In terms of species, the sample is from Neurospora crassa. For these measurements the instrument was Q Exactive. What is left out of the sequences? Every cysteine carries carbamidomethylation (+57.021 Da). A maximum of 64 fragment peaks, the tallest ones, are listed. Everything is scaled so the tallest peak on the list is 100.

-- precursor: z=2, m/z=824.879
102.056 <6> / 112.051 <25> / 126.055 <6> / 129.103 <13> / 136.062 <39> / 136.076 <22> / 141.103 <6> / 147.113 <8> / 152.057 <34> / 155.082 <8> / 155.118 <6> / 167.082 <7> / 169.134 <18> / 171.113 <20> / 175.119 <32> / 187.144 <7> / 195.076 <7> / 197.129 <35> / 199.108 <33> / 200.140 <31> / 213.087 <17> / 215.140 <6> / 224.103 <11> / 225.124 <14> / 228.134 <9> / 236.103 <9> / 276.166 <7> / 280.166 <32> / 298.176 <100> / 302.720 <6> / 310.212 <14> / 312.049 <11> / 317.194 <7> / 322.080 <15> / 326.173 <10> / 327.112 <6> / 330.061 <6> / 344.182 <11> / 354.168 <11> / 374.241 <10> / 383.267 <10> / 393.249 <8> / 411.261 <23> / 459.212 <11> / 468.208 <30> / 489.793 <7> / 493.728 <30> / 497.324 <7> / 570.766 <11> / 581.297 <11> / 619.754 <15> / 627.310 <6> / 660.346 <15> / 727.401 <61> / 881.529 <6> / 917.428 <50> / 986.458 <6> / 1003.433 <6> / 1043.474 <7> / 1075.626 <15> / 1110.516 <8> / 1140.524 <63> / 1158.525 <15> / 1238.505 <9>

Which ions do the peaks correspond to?
- 155.082: PG internal
- 169.134: PV-CO internal
- 171.113: a2+
- 175.119: y1+
- 197.129: PV internal
- 199.108: b2+
- 280.166: b3-H2O+
- 298.176: b3+
- 310.212: PVL internal
- 317.194: y3+
- 322.080: PGS(+79.97) internal
- 383.267: a4+
- 393.249: b4-H2O+
- 411.261: b4+
- 493.728: y10-H3PO4++
- 570.766: y12-H3PO4++
- 619.754: y12++
- 627.310: y13-H3PO4++
- 660.346: y7+
- 917.428: y9+
- 986.458: y10-H3PO4+
- 1043.474: y11-H3PO4+
- 1140.524: y12-H3PO4+
- 1238.505: y12+

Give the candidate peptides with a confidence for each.
TPVLPGS(+79.97)PCSNAAAAR
Confidence: 99%

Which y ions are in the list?
y1, y3, y7, y9 and y12.

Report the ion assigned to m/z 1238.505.
The signal at m/z 1238.505 corresponds to y12+, namely the last 12 residues (PGSPCSNAAAAR), charge 1+.

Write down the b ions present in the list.
b2, b3 and b4.

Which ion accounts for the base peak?
m/z 298.176 is identified as b3+, representing the first 3 residues (TPV), charge 1+.